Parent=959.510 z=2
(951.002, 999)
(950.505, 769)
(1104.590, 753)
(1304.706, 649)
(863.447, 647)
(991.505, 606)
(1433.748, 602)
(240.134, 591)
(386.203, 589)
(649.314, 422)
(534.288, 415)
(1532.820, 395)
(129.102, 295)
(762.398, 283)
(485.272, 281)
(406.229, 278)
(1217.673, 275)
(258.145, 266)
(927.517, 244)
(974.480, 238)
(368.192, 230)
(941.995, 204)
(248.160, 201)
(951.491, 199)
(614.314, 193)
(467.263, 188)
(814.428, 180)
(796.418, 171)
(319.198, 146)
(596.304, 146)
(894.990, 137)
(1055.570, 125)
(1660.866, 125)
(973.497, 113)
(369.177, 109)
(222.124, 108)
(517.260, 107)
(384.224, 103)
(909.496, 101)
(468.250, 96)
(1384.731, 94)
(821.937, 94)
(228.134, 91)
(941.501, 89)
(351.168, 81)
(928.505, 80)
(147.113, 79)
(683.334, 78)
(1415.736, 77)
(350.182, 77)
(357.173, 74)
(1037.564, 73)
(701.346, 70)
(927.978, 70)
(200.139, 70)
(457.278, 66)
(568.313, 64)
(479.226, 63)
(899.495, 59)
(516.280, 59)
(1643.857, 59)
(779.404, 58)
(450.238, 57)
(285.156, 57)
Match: EKQVESLLQTLDQSATK
Certainty: very high, 99%
Calculated mass: 1917.0055 Da | Bond coverage: 16 of 16 | Measured neutral mass: 1917.005 Da | Order taken from the database: none
Fragment annotation:
147.113: y1
248.160: y2
319.198: y3
406.229: y4
534.288: y5
649.314: y6
762.398: y7
863.447: y8
991.505: y9
1104.590: y10
1217.673: y11
1304.706: y12
1433.748: y13
1532.820: y14
1660.866: y15
894.990: y16++
258.145: b2
386.203: b3
485.272: b4
614.314: b5
701.346: b6
814.428: b7
927.517: b8
1055.570: b9
1384.731: b12
129.102: y1-H2O
516.280: y5-H2O
517.260: y5-NH3
973.497: y9-H2O
974.480: y9-NH3
1415.736: y13-H2O
1643.857: y15-NH3
821.937: y15-H2O++
240.134: b2-H2O
368.192: b3-H2O
369.177: b3-NH3
467.263: b4-H2O
468.250: b4-NH3
596.304: b5-H2O
683.334: b6-H2O
796.418: b7-H2O
909.496: b8-H2O
1037.564: b9-H2O
457.278: a4
950.505: parent-H2O++
951.002: parent-NH3++
200.139: int. QV-CO
228.134: int. QV

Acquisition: Fragmented using HCD. Sample: chemically synthesised peptides.